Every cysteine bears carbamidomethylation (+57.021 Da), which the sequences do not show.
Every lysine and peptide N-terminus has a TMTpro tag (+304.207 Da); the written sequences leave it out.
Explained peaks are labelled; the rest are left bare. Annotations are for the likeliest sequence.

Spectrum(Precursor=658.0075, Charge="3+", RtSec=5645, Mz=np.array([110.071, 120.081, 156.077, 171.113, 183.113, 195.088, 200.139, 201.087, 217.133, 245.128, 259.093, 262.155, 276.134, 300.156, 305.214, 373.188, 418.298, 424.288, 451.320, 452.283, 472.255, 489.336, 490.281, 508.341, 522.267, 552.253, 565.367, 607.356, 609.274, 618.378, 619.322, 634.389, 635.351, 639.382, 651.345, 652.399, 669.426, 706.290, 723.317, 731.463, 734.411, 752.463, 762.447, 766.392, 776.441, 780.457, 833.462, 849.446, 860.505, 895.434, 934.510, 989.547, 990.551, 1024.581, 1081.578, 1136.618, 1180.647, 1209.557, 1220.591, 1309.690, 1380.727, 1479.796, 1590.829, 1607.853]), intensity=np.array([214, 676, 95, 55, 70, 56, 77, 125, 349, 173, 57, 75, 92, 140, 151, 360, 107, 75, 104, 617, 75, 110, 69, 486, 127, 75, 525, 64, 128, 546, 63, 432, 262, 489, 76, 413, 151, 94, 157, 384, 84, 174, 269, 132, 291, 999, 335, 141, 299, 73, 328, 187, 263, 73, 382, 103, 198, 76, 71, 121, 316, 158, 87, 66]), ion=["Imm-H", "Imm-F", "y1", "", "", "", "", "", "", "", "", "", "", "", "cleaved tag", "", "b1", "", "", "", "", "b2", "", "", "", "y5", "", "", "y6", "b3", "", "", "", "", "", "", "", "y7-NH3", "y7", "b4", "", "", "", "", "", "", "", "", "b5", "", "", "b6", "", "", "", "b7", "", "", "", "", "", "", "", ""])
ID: LAELEEFINGPNNAH, confident
Mods: only the fixed ones
Error: -0.8 ppm
Protein match: Clathrin heavy chain 1 (Cltc, P11442)
Residues: 1183-1197
Organism: Rattus norvegicus
Precursor neutral mass: 1971.001 Da
Specificity: one end was not made by the enzyme
Stretches of unproven order: P11-A14

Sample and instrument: Sample organism: Rattus norvegicus. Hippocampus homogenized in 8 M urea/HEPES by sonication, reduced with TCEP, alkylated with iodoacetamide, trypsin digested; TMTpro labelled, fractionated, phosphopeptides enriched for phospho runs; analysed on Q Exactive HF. Experimental condition: material: hippocampus; time: aged (70 weeks old at start); tmt mix: ethanol gavage and water gavage rats; fraction: 1. Proteolysis was carried out with trypsin. MS instrument: Q Exactive HF.